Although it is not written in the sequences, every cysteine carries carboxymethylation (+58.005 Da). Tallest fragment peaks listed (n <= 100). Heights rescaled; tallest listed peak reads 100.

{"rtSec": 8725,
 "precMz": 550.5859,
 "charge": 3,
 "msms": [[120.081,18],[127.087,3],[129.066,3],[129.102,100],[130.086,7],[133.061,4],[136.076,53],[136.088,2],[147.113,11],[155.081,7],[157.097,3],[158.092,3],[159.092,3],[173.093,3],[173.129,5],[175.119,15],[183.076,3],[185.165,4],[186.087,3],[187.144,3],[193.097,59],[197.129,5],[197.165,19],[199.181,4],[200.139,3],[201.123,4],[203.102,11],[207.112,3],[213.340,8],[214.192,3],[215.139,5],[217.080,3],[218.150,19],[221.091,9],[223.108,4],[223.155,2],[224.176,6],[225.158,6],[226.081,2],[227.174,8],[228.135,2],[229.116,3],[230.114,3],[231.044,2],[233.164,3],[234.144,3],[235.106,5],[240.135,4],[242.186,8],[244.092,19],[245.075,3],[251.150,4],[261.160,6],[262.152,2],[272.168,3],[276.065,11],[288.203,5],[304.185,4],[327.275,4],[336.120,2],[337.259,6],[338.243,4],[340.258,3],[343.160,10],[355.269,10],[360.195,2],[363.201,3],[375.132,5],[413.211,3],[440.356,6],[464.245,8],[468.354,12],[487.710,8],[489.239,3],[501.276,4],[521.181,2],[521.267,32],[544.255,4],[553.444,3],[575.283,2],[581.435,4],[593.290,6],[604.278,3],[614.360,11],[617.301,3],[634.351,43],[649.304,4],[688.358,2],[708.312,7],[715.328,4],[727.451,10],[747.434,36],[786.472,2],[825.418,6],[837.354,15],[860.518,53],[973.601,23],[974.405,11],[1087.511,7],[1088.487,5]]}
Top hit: GYDQVLHEDETTSR
Confidence: confident, 99%
Modifications: none; Calculated mass: 1648.7329 Da; Error: +1.8 ppm; Cleavages seen: 11 of 13; Taxon: Callithrix jacchus; Neutral mass: 1648.736 Da; Specificity: one end was not made by the enzyme; Order not fixed by the main ion series: G1-Y2, Q4-V5
Assigned peaks:
  136.076 Imm-Y
  158.092 y1-NH3
  175.119 y1
  193.097 a2
  221.091 b2
  262.152 y2
  336.120 b3
  343.160 internal-DQV
  363.201 y3
  464.245 y4
  487.710 y8^2+
  544.255 y9^2+
  575.283 y5-H2O
  593.290 y5
  649.304 y11-NH3^2+
  708.312 y6
  715.328 y12^2+
  837.354 y7
  974.405 y8
  1087.511 y9

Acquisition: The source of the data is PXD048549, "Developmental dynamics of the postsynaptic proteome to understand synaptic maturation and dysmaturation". Species in the dataset: Callithrix jacchus and Mus musculus. Sample details: health: normal; time: adult; extract: postsynaptic density fraction. The digesting enzyme was trypsin. The instrument was Q Exactive HF-X, and the fragmentation method was HCD.